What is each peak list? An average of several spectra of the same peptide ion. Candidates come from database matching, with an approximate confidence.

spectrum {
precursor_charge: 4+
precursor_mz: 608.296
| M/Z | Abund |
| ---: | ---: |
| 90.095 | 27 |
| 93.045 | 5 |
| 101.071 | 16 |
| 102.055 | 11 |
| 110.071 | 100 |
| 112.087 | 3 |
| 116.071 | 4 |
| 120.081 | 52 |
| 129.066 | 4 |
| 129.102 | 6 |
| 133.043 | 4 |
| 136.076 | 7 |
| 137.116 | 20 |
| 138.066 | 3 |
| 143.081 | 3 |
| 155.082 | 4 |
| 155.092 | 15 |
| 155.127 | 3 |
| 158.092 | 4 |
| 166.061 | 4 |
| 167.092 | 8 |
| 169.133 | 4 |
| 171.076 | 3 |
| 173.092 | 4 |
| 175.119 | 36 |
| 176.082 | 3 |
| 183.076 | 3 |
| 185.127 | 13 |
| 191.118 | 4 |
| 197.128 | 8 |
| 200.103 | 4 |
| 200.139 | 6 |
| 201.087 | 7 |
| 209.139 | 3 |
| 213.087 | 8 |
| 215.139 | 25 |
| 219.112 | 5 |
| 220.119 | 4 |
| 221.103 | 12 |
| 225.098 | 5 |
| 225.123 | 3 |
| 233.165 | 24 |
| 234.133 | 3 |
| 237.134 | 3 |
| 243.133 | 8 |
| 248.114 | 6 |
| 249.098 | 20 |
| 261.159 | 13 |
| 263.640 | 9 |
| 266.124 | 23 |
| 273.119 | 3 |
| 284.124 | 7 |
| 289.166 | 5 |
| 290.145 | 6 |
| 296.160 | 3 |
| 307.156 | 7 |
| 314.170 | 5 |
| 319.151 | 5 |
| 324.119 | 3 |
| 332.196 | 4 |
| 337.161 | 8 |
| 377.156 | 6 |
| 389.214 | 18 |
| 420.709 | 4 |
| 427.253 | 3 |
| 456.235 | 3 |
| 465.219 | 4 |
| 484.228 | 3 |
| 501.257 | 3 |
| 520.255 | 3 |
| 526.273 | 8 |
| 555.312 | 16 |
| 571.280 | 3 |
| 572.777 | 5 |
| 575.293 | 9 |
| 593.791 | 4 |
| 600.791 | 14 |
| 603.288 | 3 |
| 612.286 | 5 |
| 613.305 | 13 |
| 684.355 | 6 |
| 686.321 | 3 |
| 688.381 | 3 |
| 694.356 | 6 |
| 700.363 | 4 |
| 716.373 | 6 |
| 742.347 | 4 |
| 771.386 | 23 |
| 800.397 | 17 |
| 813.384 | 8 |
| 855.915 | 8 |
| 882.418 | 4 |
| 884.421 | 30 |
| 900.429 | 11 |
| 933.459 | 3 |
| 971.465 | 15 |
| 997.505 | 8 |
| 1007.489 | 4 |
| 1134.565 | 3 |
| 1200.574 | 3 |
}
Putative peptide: IFAQH(ac)QPDAVM(ox)HLAAESHVDR
Conf.: 98%
Modified residues: acetylation on H5 and oxidation on M11 | Matched intensity: 52% | Taxon: Escherichia coli | Residues whose order the peaks leave open: I1-F2, Q4-V10
Fragment matches:
110.071	imm H
120.081	imm F
175.119	y1
884.421	y8
233.165	a2
389.214	y3
800.397	b14-H2O++
101.071	imm Q
185.127	int. LA
261.159	b2
613.305	y5
102.055	imm E
900.429	b16-H2O++
263.640	y4++
575.293	b10++
997.505	y9
813.384	y7
526.273	y4
213.087	int. PD
201.087	int. AE
284.124	int. PDA
307.156	y5++
290.145	y2
219.112	int. FA
225.098	int. SH
191.118	int. FA-CO
742.347	y6
200.103	int. AQ
332.196	b3
158.092	y1-NH3
173.092	int. AE-CO
1134.565	y10
209.139	int. HV-CO
112.087	imm R-NH3
273.119	y2-NH3
183.076	int. AE-H2O
143.081	int. AA
237.134	int. HV

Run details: The sample was prepared from Escherichia coli. The data were collected using HCD fragmentation.